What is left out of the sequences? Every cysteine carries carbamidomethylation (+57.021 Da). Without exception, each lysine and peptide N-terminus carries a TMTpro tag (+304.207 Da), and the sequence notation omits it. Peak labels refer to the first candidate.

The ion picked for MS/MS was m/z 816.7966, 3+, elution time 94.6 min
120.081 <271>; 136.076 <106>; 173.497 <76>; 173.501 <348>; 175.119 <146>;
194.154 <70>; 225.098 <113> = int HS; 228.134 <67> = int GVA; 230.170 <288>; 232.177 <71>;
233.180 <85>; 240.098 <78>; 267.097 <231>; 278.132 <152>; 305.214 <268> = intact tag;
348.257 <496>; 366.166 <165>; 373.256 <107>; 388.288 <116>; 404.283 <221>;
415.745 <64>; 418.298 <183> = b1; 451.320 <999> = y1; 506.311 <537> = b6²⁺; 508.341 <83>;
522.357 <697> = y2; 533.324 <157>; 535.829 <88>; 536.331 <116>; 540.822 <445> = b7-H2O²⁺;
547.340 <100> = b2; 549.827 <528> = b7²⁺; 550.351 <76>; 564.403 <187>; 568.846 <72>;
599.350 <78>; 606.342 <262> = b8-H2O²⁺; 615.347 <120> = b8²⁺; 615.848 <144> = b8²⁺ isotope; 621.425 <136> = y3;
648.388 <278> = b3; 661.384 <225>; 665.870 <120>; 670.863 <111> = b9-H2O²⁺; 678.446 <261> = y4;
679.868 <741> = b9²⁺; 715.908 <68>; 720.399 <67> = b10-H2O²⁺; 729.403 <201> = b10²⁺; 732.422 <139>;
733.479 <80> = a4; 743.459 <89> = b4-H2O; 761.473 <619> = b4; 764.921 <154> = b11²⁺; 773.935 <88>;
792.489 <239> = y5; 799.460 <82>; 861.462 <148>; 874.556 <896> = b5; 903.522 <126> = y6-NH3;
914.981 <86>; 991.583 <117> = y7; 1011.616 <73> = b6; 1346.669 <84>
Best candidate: LETLLHSMEVAQNGVAK
Confidence: 99%
Not ruled out: nothing close
PTMs: only the fixed ones
Monoisotopic mass: 2447.3703 Da
Precursor error: -1.0 ppm
Explained intensity: 63%
Protein match: Syntaphilin (Snph, B5DF41)
Position in protein: 177-193
Measured neutral mass: 2447.368 Da
Order not shown by the fragments: none

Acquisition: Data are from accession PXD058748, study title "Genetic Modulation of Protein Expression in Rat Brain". Sample source (organism): Rattus norvegicus. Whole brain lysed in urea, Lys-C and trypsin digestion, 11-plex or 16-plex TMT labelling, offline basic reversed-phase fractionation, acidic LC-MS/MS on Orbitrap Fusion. Sample conditions: material: whole brain. The peptides come from proteins digested with trypsin. The peptide ions were fragmented by HCD; the mass spectrometer was Orbitrap Fusion.